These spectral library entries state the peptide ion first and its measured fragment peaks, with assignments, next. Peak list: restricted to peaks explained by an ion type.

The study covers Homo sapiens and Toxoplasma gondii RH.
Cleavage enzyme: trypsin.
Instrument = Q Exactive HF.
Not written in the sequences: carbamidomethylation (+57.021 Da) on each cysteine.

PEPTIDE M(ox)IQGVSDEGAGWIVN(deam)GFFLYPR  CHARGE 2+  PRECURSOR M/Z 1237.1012
233.1321 4 (a2)
261.1280 2 (b2)
272.1718 5 (y2)
285.1562 1 (internal QGV)
325.1868 2 (b3-CH4SO)
382.2094 3 (b4-CH4SO)
389.1851 6 (b3)
418.2114 1 (y3-NH3)
435.2358 6 (y3)
446.2084 4 (b4)
481.2764 1 (b5-CH4SO)
517.2842 5 (a5)
545.2754 2 (b5)
548.3191 3 (y4)
695.3907 5 (y5)
842.4568 3 (y6)
899.4790 100 (y7)
1014.5053 79 (y8)
1113.5748 58 (y9)
1226.6633 35 (y10)
1412.7307 15 (y11)
1469.7622 54 (y12)
1540.7778 15 (y13)
1597.8101 48 (y14)
1726.8529 15 (y15)
1928.9034 35 (y17)
Certainty: 0.99

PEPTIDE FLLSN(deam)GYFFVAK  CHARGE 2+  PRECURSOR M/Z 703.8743
120.0812 23 (immonium F)
136.0761 6 (immonium Y)
233.1652 39 (a2)
261.1600 21 (b2)
317.2193 7 (y3)
464.2889 20 (y4)
611.3583 14 (y5)
831.4326 35 (y7)
946.4623 26 (y8)
1033.4977 96 (y9)
1146.5819 100 (y10)
Certainty: 0.99

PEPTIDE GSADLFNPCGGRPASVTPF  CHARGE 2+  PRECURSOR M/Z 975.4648
263.1397 6 (y2)
331.1253 2 (b4)
364.1887 2 (y3)
426.1993 1 (b5-H2O)
444.2106 2 (b5)
528.2322 1 (internal PCGGR)
573.2661 1 (b6-H2O)
591.2758 1 (b6)
688.3027 2 (b7-NH3)
931.4998 2 (y9)
988.5168 7 (y10)
1148.5582 7 (y11)
1227.5891 5 (y12-H2O)
1232.5483 8 (b12)
1245.6075 100 (y12)
1342.6410 4 (y13-NH3)
1359.6498 38 (y13)
1506.7240 20 (y14)
1659.7976 19 (a17)
1687.7784 12 (b17)
Certainty: 0.99